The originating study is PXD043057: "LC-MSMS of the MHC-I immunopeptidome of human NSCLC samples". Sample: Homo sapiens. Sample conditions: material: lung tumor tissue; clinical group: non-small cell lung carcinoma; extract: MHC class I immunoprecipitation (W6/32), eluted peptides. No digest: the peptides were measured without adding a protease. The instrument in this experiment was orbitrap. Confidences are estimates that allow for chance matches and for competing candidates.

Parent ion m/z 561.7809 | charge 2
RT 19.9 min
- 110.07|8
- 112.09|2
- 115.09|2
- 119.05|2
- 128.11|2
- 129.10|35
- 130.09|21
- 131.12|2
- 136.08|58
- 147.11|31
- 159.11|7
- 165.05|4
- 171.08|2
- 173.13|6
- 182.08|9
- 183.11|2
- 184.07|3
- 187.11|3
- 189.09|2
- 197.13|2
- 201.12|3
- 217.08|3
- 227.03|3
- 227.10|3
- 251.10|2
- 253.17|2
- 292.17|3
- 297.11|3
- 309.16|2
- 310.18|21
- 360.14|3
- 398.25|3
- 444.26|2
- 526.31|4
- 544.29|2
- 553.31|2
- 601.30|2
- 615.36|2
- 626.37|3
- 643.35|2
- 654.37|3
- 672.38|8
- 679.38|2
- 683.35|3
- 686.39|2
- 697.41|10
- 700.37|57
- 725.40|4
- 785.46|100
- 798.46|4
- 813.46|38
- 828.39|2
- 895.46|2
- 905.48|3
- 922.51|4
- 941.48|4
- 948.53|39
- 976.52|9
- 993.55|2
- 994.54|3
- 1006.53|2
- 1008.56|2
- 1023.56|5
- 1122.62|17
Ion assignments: 182.08 y1; 297.11 y2; 398.25 b3; 526.31 b4; 654.37 b5; 725.40 b6; 941.48 b8; 626.37 a5; 697.41 a6; 112.09 imm. R-NH3; 136.08 imm. Y
Peptide: LQRQQATDY
Estimated confidence: fairly confident
Chemical formula: C47H75N15O17 | Theoretical neutral mass: 1121.5465 Da | Matched intensity: 17% | Bonds covered: 6 of 8 | Protein match: Zinc finger protein 40 (HIVEP1, P15822) | Protein positions: 646-654 | Taxon: Homo sapiens